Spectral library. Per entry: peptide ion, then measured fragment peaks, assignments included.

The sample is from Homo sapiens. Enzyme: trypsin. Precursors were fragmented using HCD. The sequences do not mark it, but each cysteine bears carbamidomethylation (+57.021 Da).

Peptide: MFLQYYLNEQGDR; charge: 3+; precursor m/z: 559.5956
136.076 / 100 "imm Y"
185.165 / 76
213.160 / 63
905.497 / 58
792.412 / 53
175.120 / 44 "y1"
791.411 / 42
120.081 / 42 "imm F"
143.118 / 41
718.313 / 38 "y6"
904.493 / 35
662.367 / 32
171.113 / 28
549.282 / 28
735.380 / 25
734.376 / 25
243.134 / 24
347.169 / 23 "y3"
251.122 / 23 "a2"
270.182 / 22
475.230 / 21 "y4"
129.103 / 21
848.466 / 20
199.181 / 20
215.139 / 17
831.399 / 17 "y7"
604.265 / 17 "y5"
279.117 / 17 "b2"
147.113 / 17
809.433 / 15
436.197 / 15
276.156 / 14
621.294 / 14
701.282 / 13 "y6-NH3"
847.467 / 12
391.184 / 12
683.322 / 12 "b5"
227.177 / 11
130.087 / 11
242.151 / 11
814.365 / 11 "y7-NH3"
187.144 / 11
283.145 / 11
947.533 / 11
392.195 / 10 "b3"
490.253 / 10
520.260 / 10 "b4"
258.145 / 10
326.245 / 9
356.220 / 9
233.165 / 8
646.371 / 8
169.134 / 8
458.199 / 8 "y4-NH3"
736.375 / 7
197.130 / 7
225.160 / 7
311.139 / 7
533.281 / 7
299.139 / 6
1018.573 / 6
455.287 / 6
586.258 / 6 "y5-H2O"
228.135 / 6
Match confidence: very strong, 99%